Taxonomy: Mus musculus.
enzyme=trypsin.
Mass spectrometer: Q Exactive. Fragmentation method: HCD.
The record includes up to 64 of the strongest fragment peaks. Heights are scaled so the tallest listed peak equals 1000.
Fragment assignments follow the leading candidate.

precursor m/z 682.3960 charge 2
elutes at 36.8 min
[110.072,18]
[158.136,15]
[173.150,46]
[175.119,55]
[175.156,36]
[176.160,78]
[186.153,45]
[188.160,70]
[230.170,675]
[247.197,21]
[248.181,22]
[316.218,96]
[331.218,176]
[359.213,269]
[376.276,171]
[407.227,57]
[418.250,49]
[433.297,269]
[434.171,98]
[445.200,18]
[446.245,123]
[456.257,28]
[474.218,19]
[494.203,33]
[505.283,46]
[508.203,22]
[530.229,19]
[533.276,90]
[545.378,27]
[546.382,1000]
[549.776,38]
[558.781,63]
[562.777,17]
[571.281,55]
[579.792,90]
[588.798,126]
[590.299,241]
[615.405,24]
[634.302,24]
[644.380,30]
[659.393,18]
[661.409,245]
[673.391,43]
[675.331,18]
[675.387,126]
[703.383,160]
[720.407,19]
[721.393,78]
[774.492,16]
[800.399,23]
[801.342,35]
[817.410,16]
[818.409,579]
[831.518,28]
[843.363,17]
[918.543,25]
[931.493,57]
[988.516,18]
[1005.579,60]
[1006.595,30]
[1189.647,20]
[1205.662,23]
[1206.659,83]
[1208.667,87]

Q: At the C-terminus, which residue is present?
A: Lysine (K)

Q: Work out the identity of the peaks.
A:
376.276 → y1
433.297 → y2
546.382 → y3
661.409 → y4
774.492 → y5
831.518 → y6
918.543 → y7
1005.579 → y8
359.213 → b1
446.245 → b2
533.276 → b3
590.299 → b4
703.383 → b5
818.409 → b6
931.493 → b7
988.516 → b8
644.380 → y4-NH3
800.399 → b6-H2O
331.218 → a1
418.250 → a2
505.283 → a3
675.387 → a5
673.391 → precursor-H2O^2
230.170 → intact tag

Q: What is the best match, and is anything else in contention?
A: [+229.1629]-ESSGLN[+0.9840]LGK[+229.1629] - 0.99